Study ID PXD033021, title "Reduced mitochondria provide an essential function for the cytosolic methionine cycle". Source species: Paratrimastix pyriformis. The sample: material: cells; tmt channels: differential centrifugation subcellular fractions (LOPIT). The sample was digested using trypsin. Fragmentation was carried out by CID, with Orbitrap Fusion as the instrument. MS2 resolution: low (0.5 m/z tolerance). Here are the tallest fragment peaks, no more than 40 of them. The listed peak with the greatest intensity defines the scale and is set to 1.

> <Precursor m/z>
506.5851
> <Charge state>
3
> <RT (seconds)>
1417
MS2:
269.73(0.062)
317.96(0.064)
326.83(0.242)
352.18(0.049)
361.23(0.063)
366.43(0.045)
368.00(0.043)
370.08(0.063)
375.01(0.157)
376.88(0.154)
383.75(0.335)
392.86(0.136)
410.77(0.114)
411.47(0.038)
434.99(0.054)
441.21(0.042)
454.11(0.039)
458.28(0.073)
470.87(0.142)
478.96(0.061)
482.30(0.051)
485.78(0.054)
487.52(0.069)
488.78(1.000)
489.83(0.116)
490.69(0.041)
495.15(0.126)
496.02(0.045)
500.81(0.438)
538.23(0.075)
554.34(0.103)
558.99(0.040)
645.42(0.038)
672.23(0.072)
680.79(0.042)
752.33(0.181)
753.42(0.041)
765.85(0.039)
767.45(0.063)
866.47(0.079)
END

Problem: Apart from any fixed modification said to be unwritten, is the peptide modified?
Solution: Yes. On the peptide: a TMT 6/10/11-plex tag on the N-terminus.

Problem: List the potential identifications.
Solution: [+229.1629]-GNHNNPEDVHR
Estimated confidence: 95%

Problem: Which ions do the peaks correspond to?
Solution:
- 752.33: y6
- 376.88: y6^2
- 866.47: y7
- 538.23: b3
- 326.83: b4^2
- 383.75: b5^2
- 554.34: b8^2
- 672.23: b10^2
- 375.01: b5-H2O^2 or b5-NH3^2
- 500.81: parent-H2O^3
- 753.42: y6 13C